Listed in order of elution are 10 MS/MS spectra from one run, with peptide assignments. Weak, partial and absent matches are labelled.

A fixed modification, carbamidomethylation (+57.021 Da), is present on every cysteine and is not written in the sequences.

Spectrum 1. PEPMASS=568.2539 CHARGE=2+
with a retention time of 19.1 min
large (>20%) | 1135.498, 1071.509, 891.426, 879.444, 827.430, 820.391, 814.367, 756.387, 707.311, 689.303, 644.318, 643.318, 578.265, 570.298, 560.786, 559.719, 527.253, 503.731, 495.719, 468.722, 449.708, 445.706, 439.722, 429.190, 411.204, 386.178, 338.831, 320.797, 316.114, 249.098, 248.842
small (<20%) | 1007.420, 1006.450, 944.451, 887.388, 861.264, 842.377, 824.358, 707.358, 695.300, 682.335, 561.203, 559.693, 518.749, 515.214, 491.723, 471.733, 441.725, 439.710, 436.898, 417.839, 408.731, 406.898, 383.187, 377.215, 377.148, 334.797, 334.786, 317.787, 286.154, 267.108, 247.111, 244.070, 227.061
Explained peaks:
mz,ion
578.265,y4
707.311,y5
820.391,y6
891.426,y7
1006.450,y8
503.731,y8^2
316.114,b3
429.190,b4
695.300,b6
842.377,b7
377.215,y3-CH4SO
689.303,y5-H2O
827.430,y7-CH4SO
471.733,y8-CH4SO^2
227.061,b2-H2O
824.358,b7-H2O
814.367,a7
1135.498,prec
527.253,internal IEHF
561.203,internal EHFM[Oxidation]
Best match: EDAIEHFM[Oxidation]K (near certain, 99%)
Bonds covered: 7 of 8
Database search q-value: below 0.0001
Measured neutral mass: 1134.493 Da

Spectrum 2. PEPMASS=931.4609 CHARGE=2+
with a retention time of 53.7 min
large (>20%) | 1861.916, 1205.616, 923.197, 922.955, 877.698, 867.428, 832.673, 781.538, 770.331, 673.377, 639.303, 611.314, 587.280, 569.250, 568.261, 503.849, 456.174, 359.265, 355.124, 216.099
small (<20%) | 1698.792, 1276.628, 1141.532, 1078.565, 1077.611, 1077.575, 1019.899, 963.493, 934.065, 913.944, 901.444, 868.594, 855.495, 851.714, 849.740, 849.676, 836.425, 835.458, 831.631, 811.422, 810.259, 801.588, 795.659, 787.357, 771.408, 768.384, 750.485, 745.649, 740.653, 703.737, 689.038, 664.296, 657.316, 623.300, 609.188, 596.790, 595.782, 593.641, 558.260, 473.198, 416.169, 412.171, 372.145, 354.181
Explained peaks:
mz,ion
359.265,y3
963.493,y8
1205.616,y10
867.428,y15^2
372.145,b3
473.198,b4
657.316,b6
1141.532,b10
355.124,b3-NH3
456.174,b4-NH3
569.250,b5-NH3
639.303,b6-H2O
1698.792,b15-NH3
216.099,a2
922.955,prec-NH3^2
1861.916,prec
Best match: QDQTLAELQNNM[Oxidation]TLVK (very likely, 90%)
Bonds covered: 7 of 15
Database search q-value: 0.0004
Measured neutral mass: 1860.907 Da

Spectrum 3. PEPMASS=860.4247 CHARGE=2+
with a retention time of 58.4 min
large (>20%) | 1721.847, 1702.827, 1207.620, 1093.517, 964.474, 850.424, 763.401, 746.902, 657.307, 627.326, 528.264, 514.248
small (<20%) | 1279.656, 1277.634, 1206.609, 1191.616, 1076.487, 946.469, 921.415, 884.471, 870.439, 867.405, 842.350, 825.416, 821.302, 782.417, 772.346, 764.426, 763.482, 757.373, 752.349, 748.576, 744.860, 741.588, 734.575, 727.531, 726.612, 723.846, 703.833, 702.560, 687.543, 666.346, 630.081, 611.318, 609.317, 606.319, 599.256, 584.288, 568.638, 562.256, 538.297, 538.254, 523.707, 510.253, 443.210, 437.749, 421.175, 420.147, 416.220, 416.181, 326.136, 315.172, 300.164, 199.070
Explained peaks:
mz,ion
538.297,y4
666.346,y6
763.401,y7
850.424,y8
964.474,y9
1093.517,y10
1206.609,y11
1277.634,y12
703.833,y13^2
443.210,b4
514.248,b5
627.326,b6
946.469,y9-H2O
1076.487,y10-NH3
538.254,y10-H2O^2
744.860,y14-NH3^2
609.317,b6-H2O
1207.620,y11+i
Best match: VDVEALENSPGATYVR (very likely, 90%)
Bonds covered: 9 of 15
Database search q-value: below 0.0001
Measured neutral mass: 1718.835 Da

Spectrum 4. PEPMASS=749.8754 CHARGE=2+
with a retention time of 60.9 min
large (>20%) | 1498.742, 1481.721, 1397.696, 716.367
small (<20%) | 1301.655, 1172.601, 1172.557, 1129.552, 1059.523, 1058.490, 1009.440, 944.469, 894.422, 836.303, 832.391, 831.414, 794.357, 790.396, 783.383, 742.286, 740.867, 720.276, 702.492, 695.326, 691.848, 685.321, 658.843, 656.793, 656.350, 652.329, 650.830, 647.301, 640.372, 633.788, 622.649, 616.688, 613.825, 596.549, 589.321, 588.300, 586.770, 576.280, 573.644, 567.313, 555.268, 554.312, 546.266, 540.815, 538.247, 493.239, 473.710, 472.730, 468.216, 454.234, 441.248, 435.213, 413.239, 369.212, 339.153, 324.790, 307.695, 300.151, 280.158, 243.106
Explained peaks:
mz,ion
944.469,y10
1059.523,y11
1172.601,y12
650.830,y13^2
1397.696,y14
555.268,b5
554.312,y6-H2O
538.247,b5-NH3
740.867,prec-H2O^2
1498.742,prec
Best match: TPQLDTEAAAGPTAR (likely, 65%)
Measured neutral mass: 1497.736 Da

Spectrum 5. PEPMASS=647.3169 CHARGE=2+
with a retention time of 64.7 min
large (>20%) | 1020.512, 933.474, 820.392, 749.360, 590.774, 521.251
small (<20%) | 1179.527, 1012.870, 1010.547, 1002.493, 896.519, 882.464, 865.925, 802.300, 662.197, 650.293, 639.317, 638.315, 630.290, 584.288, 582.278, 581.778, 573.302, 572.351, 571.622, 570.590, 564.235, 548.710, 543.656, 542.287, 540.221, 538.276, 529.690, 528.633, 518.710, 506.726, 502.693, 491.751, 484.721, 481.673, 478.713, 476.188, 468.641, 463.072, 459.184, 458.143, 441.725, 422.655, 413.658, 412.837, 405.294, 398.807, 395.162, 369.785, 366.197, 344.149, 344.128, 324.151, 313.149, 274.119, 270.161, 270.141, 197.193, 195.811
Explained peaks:
mz,ion
521.251,y4
650.293,y5
749.360,y6
820.392,y7
933.474,y8
1020.512,y9
590.774,y10^2
274.119,b2
1002.493,y9-H2O
638.315,prec-H2O^2
Best match: LCSLAVEGMWK (near certain, 99%)
Bonds covered: 7 of 10
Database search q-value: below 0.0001
Measured neutral mass: 1292.619 Da

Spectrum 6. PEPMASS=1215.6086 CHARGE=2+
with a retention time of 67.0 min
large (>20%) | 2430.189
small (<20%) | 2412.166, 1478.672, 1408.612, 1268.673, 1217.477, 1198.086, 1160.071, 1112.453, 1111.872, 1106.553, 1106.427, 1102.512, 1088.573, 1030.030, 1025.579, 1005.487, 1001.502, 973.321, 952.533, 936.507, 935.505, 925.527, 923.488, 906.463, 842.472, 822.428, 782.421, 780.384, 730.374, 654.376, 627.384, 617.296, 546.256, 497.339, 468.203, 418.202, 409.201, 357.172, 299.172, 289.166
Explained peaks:
mz,ion
289.166,y2
418.202,y3
546.256,y4
617.296,y5
730.374,y6
1005.487,y9
1106.553,y10
1478.672,y14
1102.512,y21^2
654.376,b6
782.421,b7
952.533,b9
822.428,b8-NH3
935.505,b9-NH3
2430.189,prec
Best match: ILANLEQGLAEDGTTSSIAQENR (very likely, 90%)
Bonds covered: 11 of 22
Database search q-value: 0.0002
Measured neutral mass: 2429.203 Da

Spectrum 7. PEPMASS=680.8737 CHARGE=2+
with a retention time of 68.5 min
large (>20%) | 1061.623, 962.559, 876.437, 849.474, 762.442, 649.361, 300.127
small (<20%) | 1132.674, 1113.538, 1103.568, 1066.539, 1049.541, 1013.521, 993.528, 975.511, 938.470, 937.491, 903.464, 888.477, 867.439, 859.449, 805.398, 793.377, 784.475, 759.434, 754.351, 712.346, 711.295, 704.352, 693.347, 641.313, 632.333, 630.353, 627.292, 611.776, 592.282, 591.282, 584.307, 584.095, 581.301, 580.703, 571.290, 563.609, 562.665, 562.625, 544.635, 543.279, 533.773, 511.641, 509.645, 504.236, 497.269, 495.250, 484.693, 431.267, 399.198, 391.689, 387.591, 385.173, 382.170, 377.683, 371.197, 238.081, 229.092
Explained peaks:
mz,ion
649.361,y5
762.442,y6
849.474,y7
962.559,y8
1061.623,y9
1132.674,y10
229.092,b2
300.127,b3
399.198,b4
632.333,y5-NH3
382.170,b4-NH3
495.250,b5-NH3
581.301,b6-H2O
Best match: NNAVISLPLTYR (near certain, 99%)
Bonds covered: 6 of 11
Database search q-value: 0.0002
Measured neutral mass: 1359.733 Da

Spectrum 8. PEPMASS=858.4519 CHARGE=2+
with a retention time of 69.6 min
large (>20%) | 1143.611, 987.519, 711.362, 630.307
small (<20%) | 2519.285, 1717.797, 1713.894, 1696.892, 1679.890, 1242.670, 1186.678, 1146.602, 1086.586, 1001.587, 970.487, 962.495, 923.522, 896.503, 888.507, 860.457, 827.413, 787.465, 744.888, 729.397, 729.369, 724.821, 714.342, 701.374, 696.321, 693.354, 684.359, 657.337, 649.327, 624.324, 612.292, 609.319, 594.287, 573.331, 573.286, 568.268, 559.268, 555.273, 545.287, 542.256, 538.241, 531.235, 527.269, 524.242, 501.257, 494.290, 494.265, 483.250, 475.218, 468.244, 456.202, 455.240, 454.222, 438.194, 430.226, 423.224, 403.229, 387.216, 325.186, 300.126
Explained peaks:
mz,ion
649.327,y5
987.519,y8
494.265,y8^2
1086.586,y9
1143.611,y10
1242.670,y11
573.286,b6
630.307,b7
729.369,b8
923.522,y8-CH4SO
970.487,y8-NH3
456.202,b5-H2O
555.273,b6-H2O
612.292,b7-H2O
711.362,b8-H2O
545.287,a6
701.374,a8
454.222,internal PLQD
475.218,internal DLM[Oxidation]V
714.342,internal PLQDLM[Oxidation]
Best match: EVASSVGVPLQDLM[Oxidation]VR (very likely, 90%)
Bonds covered: 5 of 15
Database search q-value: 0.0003
Measured neutral mass: 1714.889 Da

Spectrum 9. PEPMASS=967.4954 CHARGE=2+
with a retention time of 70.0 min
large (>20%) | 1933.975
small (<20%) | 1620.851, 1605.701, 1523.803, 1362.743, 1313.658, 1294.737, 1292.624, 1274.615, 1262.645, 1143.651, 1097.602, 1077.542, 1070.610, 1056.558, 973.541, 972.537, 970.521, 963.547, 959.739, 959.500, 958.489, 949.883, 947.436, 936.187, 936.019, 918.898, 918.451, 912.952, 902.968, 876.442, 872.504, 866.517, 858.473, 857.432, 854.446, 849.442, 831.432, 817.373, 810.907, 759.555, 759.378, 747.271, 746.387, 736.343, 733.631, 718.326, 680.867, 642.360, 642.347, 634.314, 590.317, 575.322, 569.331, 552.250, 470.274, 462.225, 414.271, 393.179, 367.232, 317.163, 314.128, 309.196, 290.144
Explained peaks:
mz,ion
290.144,y2
642.360,y6
857.432,y8
970.521,y9
1313.658,y12
1523.803,y14
1620.851,y15
854.446,y16^2
902.968,y17^2
314.128,b3
736.343,b7
1077.542,b10
1292.624,b12
470.274,y4-H2O
393.179,b4-H2O
718.326,b7-H2O
1274.615,b12-H2O
958.489,prec-H2O^2
1933.975,prec
Best match: EPSPPIDEVINTPGVVDR (near certain, 99%)
Bonds covered: 10 of 17
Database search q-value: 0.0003
Measured neutral mass: 1932.976 Da

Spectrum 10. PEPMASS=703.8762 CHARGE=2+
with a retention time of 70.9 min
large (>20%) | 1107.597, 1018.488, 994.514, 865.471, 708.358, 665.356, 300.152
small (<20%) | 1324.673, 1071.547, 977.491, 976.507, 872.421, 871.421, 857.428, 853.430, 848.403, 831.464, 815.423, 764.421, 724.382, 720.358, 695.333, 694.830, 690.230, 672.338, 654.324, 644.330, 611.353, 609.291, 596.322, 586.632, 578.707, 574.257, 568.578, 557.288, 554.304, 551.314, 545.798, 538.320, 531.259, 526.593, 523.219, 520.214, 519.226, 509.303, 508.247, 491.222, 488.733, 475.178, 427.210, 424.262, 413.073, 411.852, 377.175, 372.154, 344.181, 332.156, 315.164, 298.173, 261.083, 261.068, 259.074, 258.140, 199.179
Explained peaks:
mz,ion
551.314,y4
665.356,y5
764.421,y6
865.471,y7
994.514,y8
1107.597,y9
554.304,y9^2
300.152,b3
258.140,y2-NH3
976.507,y8-H2O
977.491,y8-NH3
724.382,b7-H2O
315.164,internal TVN
344.181,internal LET
Best match: DALLETVNYLQK (near certain, 99%)
Bonds covered: 6 of 11
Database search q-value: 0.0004
Measured neutral mass: 1405.738 Da

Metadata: Species: Bos taurus. Digestion: trypsin. Measured on timsTOF.